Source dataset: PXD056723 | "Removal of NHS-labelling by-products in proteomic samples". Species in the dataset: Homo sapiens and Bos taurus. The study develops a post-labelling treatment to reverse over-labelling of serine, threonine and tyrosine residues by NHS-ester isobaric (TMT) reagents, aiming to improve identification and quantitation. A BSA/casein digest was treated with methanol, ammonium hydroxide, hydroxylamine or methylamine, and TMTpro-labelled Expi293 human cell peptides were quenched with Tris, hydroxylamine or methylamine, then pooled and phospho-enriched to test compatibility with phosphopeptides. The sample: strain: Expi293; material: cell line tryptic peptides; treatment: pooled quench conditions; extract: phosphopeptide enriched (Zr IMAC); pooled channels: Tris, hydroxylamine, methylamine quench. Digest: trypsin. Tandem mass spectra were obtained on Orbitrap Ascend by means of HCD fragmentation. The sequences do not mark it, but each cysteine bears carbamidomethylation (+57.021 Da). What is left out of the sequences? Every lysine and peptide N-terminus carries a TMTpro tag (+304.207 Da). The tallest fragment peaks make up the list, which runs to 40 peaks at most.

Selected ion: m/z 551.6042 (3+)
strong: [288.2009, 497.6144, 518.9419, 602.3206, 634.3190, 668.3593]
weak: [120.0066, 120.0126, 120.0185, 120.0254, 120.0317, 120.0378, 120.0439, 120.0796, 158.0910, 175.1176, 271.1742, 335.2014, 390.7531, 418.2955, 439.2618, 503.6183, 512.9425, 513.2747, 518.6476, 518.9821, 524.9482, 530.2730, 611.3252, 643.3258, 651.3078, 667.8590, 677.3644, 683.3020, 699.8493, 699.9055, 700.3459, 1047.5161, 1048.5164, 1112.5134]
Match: LRSFS[Phospho]M[Oxidation]QDLR (prob. 55%); alternatively LRS[Phospho]FSM[Oxidation]QDLR (prob. 35%)
Annotated peaks for the first candidate:
120.0796  immonium F
158.0910  y1-17
175.1176  y1
271.1742  y2-17
288.2009  y2
418.2955  b1
439.2618  b5-98^2
513.2747  y4-18
518.9419  p-98^3
530.2730  p-64^3
634.3190  b8-98^2
683.3020  b8^2